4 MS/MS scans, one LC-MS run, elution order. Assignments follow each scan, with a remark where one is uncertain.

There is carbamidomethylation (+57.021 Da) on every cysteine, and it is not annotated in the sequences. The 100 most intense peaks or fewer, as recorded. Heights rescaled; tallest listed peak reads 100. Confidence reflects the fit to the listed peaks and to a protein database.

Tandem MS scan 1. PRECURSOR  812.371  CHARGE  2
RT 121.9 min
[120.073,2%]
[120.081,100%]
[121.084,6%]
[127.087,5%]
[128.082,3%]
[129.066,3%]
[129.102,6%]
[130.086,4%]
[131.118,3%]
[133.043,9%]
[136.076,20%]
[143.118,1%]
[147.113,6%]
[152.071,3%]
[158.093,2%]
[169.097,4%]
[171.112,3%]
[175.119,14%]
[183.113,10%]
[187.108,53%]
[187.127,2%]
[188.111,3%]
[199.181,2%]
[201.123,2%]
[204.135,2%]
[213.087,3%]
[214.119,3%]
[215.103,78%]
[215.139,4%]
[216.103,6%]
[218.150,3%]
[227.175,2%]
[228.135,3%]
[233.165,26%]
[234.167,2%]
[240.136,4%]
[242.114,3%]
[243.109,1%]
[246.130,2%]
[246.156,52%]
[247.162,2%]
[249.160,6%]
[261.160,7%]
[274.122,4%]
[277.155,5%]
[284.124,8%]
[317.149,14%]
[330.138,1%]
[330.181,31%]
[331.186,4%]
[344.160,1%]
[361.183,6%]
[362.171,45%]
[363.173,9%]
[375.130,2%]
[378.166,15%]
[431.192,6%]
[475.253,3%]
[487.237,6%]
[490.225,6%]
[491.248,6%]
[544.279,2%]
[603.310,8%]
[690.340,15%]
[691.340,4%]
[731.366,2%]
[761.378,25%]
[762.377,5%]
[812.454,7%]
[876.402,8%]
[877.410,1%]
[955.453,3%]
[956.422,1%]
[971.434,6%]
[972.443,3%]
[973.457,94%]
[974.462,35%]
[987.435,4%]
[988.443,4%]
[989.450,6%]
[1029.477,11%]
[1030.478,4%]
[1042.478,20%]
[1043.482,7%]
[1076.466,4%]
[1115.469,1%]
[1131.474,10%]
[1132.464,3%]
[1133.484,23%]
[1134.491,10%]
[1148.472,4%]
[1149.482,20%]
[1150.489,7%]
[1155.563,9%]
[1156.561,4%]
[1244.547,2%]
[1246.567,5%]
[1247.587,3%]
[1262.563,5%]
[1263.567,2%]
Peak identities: none
Call: unknown
Neutral mass: 1622.727 Da

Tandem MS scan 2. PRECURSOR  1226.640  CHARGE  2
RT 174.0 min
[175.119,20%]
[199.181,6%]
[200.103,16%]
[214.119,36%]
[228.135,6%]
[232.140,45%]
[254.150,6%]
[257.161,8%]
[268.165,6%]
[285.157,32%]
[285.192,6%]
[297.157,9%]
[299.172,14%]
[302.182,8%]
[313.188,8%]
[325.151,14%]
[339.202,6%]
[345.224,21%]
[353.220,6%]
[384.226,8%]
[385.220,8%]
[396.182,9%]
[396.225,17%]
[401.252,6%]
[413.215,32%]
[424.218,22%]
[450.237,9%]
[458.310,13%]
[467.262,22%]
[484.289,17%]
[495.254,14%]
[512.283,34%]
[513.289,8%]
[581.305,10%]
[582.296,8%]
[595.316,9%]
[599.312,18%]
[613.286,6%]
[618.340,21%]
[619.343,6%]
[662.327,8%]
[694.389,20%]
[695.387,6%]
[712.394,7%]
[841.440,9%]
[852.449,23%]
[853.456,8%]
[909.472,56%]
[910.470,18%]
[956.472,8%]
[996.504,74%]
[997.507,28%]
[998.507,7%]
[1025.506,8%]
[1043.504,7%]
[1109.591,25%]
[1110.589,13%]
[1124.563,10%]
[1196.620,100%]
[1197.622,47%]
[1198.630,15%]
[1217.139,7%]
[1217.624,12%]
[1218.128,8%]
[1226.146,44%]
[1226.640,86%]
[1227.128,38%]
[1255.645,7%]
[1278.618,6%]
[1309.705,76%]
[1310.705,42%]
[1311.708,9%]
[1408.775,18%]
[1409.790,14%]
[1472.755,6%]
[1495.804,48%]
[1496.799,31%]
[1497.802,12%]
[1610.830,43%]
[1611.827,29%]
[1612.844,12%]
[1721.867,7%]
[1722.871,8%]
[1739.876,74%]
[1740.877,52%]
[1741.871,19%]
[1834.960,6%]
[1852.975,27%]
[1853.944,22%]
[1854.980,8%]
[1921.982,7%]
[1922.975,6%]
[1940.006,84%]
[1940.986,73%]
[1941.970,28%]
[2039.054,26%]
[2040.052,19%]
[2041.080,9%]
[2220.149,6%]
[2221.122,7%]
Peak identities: y1 +R = 175.119 | y2 +G = 232.140 | y3 +I = 345.224 | y4 +I = 458.310 | y5 +C = 618.340 | y7 +PH = 852.449 | y8 +G = 909.472 | y9 +S = 996.504 | y10 +L = 1109.591 | y11 +S = 1196.620 | y12 +I = 1309.705 | y13 +V = 1408.775 | y14 +S = 1495.804 | y15 +D = 1610.830 | y16 +Q(deam) = 1739.876 | y17 +I = 1852.975 | y18 +S = 1940.006 | y19 +V = 2039.054 | b3 +GGV = 214.119 | b4 +A = 285.157 | b5 +Q = 413.215 | b6 +V = 512.283 | b7 +S = 599.312 | b8 +I = 712.394 | b9 +Q(deam) = 841.440 | b10 +D = 956.472 | b11 +S = 1043.504 | b13 +VI = 1255.645 | b22 = 2220.149 | y16-H2O = 1721.867 | y17-H2O = 1834.960 | y18-H2O = 1921.982 | y21-NH3 = 2221.122 | b6-NH3 = 495.254 | b7-H2O = 581.305 | b8-H2O = 694.389 | b12-H2O = 1124.563 | a4 = 257.161 | a5 = 385.220 | a6 = 484.289 | precursor-H2O 2+ = 1217.139 | precursor-NH3 2+ = 1217.624 | AQ internal = 200.103 | QV internal = 228.135 | VAQ internal = 299.172 | b6 iso1 = 513.289 | y5 iso1 = 619.343 | b8-H2O iso1 = 695.387 | y7 iso1 = 853.456 | y8 iso1 = 910.470 | y9 iso1 = 997.507 | y9 iso2 = 998.507 | y10 iso1 = 1110.589 | y11 iso1 = 1197.622 | y11 iso2 = 1198.630 | precursor-NH3 2+ iso1 = 1218.128 | y12 iso1 = 1310.705 | y12 iso2 = 1311.708 | y13 iso1 = 1409.790 | y14 iso1 = 1496.799 | y14 iso2 = 1497.802 | y15 iso1 = 1611.827 | y16-H2O iso1 = 1722.871 | y16 iso1 = 1740.877 | y16 iso2 = 1741.871 | y18-H2O iso1 = 1922.975 | y19 iso1 = 2040.052
Call: GGVAQVSIQ(deam)DSVISLSGPHCIIGR via the M+1 peak
P(correct): 0.90
Runners-up: -
Calculated mass: 2450.2588 Da
Neutral mass: 2451.265 Da (M+1 peak)

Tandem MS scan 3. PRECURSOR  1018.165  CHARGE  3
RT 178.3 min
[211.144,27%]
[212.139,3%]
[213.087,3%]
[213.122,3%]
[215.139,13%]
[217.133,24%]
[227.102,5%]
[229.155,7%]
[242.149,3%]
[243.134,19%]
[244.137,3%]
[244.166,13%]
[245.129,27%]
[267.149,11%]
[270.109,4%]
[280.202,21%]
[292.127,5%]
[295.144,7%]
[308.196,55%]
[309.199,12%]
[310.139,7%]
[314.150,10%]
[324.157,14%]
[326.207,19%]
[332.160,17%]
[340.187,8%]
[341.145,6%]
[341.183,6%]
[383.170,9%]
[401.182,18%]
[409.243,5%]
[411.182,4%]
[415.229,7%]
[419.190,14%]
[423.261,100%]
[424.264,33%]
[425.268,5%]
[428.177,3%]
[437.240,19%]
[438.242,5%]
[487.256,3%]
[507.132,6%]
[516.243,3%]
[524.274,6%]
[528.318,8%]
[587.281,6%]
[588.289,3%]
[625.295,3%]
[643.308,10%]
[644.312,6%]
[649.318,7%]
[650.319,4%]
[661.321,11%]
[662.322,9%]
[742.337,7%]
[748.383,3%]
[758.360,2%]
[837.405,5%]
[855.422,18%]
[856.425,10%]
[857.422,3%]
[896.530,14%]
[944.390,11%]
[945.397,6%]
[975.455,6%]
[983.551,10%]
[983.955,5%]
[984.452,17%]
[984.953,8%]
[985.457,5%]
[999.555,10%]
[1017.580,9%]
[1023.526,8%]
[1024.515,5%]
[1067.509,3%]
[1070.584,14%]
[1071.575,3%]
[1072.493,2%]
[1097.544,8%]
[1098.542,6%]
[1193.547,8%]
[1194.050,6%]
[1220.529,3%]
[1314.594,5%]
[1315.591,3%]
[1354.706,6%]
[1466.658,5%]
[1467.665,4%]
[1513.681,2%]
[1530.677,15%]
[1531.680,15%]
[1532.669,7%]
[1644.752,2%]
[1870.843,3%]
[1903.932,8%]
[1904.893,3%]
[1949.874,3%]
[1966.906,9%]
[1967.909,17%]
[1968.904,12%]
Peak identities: y2 +LP = 229.155 | y3 +P = 326.207 | y4 +P = 423.261 | b2 +IE = 243.134 | b3 +P = 340.187 | b4 +F = 487.256 | b6 +SS = 661.321 | b7 +P = 758.360 | b8 +P = 855.422 | b9 +E = 984.452 | b10 +L = 1097.544 | y2-H2O = 211.144 | y3-H2O = 308.196 | y20-H2O 2+ = 1024.515 | b6-H2O = 643.308 | b8-H2O = 837.405 | a2 = 215.139 | DPP internal = 310.139 | PFS-H2O internal = 314.150 | PPE internal = 324.157 | PFS internal = 332.160 | PQD internal = 341.145 | PFSS internal = 419.190 | PQDS internal = 428.177 | PPEL internal = 437.240 | PFSSP internal = 516.243 | PPELPD internal = 649.318 | b2 iso1 = 244.137 | y3-H2O iso1 = 309.199 | y4 iso1 = 424.264 | y4 iso2 = 425.268 | PPEL internal iso1 = 438.242 | b6-H2O iso1 = 644.312 | PPELPD internal iso1 = 650.319 | b6 iso1 = 662.322 | b8 iso1 = 856.425 | b8 iso2 = 857.422 | b9 iso1 = 985.457 | b10 iso1 = 1098.542
Call: IEPFSSPPELPDVM(ox)KPQDSTGAATDPPLP via the M+3 peak
P(correct): 0.80
Runners-up: something unlisted, 0.20
Neutral mass: 3051.473 Da (M+3 peak)

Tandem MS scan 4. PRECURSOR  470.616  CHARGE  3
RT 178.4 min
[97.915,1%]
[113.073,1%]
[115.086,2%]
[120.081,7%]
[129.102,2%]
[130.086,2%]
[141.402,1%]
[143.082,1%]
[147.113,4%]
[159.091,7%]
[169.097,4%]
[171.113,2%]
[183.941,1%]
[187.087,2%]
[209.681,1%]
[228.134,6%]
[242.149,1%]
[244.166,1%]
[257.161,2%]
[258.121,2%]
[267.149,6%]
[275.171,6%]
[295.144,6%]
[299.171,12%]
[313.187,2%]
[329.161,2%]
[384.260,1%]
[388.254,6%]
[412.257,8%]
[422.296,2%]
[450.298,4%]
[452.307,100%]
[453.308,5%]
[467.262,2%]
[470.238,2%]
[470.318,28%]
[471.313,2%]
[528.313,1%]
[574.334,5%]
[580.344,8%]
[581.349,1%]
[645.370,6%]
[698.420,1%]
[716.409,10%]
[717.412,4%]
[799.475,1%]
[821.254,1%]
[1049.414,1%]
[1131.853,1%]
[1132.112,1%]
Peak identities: y1 +K = 147.113 | y2 +Q = 275.171 | y3 +I = 388.254 | y4 +W = 574.334 | y5 +A = 645.370 | y6 +A = 716.409 | b2 +VQ = 228.134 | b3 +A = 299.171 | b4 +L = 412.257 | b6 +PA = 580.344 | y1-H2O = 129.102 | y1-NH3 = 130.086 | y2-H2O = 257.161 | a4 = 384.260 | QAL internal = 313.187 | AAW internal = 329.161 | imm. W = 159.091 | b6 iso1 = 581.349 | y6 iso1 = 717.412
Call: VQALPAIAAWIQK via the M+1 peak
P(correct): 0.99
Runners-up: -
Calculated mass: 1407.8238 Da
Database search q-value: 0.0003
Taxon: Taeniopygia guttata
Neutral mass: 1408.826 Da (M+1 peak)

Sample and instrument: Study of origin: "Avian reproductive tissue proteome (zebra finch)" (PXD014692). The biological material was derived from Taeniopygia guttata. Sample details: run type: fraction series; extract: RIPA buffer protein extract, SDS-PAGE in-gel tryptic digest. enzyme=trypsin. Setup: Q Exactive, HCD.